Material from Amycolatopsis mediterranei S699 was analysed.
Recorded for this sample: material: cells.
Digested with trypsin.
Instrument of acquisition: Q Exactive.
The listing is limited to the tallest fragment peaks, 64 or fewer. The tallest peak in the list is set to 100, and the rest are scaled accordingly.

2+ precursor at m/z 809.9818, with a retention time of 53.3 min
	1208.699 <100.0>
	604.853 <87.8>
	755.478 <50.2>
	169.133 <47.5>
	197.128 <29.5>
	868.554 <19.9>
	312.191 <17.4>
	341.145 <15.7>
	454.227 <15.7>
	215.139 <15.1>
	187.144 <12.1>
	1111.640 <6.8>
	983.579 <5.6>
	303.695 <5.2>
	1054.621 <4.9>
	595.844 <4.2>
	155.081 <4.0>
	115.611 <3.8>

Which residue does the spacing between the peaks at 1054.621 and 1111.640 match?
They sit 57.019 apart, and that matches glycine (G) (residue mass 57.021).

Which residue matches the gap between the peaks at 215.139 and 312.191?
The peaks are 97.052 apart, matching proline (P) with residue mass 97.053.

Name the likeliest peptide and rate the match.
{"TLPVPGADLPGVLTLR": "99%"}

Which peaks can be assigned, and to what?
internal PG 155.081
a2 187.144
b2-H2O 197.128
b2 215.139
b3 312.191
internal PGAD 341.145
internal PGADL 454.227
y12-H2O^2 595.844
y12^2 604.853
y7 755.478
y8 868.554
y9 983.579
y10 1054.621
y11 1111.640
y12 1208.699

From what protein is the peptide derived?
Ferredoxin--NAD+ reductase (RAM_02005, A0A9R0U5V2), residues 112 to 127.

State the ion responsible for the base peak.
m/z 1208.699 = y12; the last 12 residues (PGADLPGVLTLR), charge 1+.

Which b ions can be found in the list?
b2 and b3.

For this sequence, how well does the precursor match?
Calculated m/z 809.9800 implies an error of +2.3 ppm.